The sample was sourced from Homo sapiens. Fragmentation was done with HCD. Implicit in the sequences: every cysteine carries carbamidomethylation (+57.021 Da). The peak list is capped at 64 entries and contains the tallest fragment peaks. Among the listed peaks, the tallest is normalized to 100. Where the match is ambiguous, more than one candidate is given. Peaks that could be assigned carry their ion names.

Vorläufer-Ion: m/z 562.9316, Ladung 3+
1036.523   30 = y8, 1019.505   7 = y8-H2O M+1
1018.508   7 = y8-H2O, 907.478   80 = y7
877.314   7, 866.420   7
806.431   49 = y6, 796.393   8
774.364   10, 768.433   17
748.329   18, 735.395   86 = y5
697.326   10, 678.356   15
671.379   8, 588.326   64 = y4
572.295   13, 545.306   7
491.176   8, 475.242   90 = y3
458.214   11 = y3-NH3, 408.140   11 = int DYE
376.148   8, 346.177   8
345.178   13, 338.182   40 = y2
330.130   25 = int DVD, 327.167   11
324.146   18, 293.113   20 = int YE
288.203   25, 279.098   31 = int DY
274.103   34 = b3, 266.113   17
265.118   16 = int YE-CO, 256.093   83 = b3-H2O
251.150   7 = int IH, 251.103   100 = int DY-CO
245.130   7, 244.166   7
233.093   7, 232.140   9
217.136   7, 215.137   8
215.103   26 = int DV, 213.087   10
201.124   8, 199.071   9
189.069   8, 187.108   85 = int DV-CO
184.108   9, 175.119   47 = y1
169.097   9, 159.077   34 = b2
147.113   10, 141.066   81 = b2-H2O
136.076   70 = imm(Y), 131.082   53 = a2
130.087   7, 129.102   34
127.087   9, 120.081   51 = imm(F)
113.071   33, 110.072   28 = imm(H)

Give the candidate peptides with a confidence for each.
#1 GTDVDYETAFIHYR 0.99

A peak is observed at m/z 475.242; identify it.
m/z 475.242 is y3: the last 3 residues (HYR), charge 1+.

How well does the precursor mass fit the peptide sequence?
Taking 562.9301 as the calculated m/z, the error equals +2.6 ppm.